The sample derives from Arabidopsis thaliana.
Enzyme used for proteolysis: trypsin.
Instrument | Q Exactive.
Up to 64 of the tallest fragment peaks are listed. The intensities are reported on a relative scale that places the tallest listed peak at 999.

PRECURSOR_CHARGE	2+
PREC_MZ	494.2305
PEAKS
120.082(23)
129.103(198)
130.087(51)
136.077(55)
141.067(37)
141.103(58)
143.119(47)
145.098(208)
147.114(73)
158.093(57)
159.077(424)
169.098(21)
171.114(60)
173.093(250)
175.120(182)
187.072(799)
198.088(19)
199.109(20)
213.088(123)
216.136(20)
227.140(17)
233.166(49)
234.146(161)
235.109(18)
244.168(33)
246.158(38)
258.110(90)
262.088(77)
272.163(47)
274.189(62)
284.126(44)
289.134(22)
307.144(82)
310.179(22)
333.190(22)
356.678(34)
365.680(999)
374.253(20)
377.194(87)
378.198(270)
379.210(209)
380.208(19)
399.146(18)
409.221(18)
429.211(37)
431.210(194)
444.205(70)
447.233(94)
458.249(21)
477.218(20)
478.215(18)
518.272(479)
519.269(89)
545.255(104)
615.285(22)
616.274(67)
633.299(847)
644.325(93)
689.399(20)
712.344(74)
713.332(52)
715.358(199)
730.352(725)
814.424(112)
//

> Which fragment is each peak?
y1 (175.120), y2 (246.158), y3 (333.190), y4 (447.233), y5 (518.272), y6 (633.299), y7 (730.352), y7²⁺ (365.680), b2 (187.072), b3 (258.110), y1-NH3 (158.093), y6-H2O (615.285), y6-NH3 (616.274), y7-H2O (712.344), y7-NH3 (713.332), y7-H2O²⁺ (356.678), a2 (159.077), int AP-CO (141.103), int AP (169.098), int PN[+0.9840] (213.088), int APN[+0.9840] (284.126)

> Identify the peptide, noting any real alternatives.
DAAPN[+0.9840]ANSAR [99%]

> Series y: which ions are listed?
y1, y2, y3, y4, y5, y6 and y7.

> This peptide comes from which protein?
Peroxidase 32 (PER32, Q9LHB9), residues 95 to 104; number of other genes with the same peptide: 3.

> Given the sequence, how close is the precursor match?
The m/z should be 494.2281 in theory, so the error is +4.8 ppm.